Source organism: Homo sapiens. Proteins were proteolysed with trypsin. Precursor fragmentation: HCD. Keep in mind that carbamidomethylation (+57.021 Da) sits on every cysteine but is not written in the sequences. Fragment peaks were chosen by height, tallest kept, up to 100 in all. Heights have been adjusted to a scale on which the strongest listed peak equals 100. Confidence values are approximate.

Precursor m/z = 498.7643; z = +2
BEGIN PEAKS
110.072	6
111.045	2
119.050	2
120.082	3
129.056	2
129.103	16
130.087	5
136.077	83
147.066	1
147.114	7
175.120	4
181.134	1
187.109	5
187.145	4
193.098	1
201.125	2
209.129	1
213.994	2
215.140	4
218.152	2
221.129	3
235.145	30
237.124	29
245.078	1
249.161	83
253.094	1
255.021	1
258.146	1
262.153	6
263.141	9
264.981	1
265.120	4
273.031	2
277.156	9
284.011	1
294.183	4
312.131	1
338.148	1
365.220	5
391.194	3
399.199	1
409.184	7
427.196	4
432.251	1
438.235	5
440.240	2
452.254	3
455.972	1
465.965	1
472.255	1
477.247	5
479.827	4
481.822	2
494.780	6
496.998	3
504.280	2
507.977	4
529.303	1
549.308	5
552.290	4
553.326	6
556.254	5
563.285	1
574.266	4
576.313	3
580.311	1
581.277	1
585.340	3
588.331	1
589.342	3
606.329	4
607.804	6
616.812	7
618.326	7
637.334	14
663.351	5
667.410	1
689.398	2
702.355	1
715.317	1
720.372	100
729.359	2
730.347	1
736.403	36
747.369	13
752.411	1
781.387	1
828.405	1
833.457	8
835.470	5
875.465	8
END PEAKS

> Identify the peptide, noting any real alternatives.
{"YIGGGPSAFK": 0.99}

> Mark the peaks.
147.114 -> y1; 294.183 -> y2; 365.220 -> y3; 452.254 -> y4; 549.308 -> y5; 606.329 -> y6; 663.351 -> y7; 720.372 -> y8; 833.457 -> y9; 277.156 -> b2; 129.103 -> y1-H2O; 130.087 -> y1-NH3; 702.355 -> y8-H2O; 249.161 -> a2; 120.082 -> F immonium; 136.077 -> Y immonium

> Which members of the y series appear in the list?
y1, y2, y3, y4, y5, y6, y7, y8 and y9.

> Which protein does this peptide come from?
Low-density lipoprotein receptor-related protein 1B (LRP1B, Q9NZR2), residues 4523 to 4532.

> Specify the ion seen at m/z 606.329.
What appears at m/z 606.329 is y6, namely the last 6 residues (GPSAFK), charge 1+.